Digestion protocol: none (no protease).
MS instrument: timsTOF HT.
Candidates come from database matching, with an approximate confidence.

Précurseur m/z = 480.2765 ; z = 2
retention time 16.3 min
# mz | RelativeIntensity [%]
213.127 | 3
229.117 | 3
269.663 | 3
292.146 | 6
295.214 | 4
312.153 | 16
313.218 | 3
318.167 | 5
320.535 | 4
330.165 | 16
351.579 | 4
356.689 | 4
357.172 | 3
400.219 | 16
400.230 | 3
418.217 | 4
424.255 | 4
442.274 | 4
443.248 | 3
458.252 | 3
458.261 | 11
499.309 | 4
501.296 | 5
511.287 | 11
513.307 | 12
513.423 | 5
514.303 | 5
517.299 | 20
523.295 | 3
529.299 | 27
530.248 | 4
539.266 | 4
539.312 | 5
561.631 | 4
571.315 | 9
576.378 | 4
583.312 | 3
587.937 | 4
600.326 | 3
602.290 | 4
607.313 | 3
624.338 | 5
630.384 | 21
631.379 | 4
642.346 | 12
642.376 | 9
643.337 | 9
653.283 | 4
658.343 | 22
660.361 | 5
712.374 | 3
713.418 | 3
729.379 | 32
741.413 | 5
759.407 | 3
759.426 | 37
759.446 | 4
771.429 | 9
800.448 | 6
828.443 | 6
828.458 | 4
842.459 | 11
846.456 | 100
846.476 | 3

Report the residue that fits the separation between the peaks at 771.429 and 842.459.
Observed difference: 71.030. Matching residue: alanine (A). Residue mass: 71.037.

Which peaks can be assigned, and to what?
318.17 is y3; 517.30 is y5; 630.38 is y6; 759.43 is y7; 846.46 is y8; 330.17 is b3; 443.25 is b4; 642.38 is b6; 771.43 is b7; 842.46 is b8; 741.41 is y7-18; 828.44 is y8-18; 312.15 is b3-18; 400.22 is int(KAEA); 458.26 is int(SELK)

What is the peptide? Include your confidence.
ISELKAEAV
Confidence: 99%
Other contenders: none

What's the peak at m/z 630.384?
The ion y6 accounts for m/z 630.384: the last 6 residues (LKAEAV), charge 1+.

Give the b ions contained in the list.
b3, b4, b6, b7 and b8.